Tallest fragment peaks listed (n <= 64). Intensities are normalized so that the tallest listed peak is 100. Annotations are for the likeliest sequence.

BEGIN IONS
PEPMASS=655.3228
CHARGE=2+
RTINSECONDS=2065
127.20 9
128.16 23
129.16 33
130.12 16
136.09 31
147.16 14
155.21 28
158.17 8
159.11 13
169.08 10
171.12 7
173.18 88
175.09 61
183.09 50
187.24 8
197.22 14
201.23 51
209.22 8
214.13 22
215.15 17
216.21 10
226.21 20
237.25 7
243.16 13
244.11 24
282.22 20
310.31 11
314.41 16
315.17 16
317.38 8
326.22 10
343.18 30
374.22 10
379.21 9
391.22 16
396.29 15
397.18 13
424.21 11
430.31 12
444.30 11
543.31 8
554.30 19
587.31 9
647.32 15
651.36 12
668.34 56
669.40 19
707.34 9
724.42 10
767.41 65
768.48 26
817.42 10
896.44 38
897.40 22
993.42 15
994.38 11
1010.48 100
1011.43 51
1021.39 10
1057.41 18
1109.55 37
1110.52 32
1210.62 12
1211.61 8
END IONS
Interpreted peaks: none made
Peptide: no confident match
Measured neutral mass: 1308.631 Da

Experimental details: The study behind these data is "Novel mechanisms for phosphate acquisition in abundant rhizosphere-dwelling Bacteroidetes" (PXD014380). The sample was taken from Flavobacterium sp. 316. The sample: strain: DSM2064 (UW101); treatment: phosphate deplete; dose: 50 µM KH2PO4; medium: Minimal A medium with glucose. Digestion was done with trypsin. Measured on Orbitrap Fusion ETD. Low-resolution MS/MS; allow 0.5 m/z on fragment masses.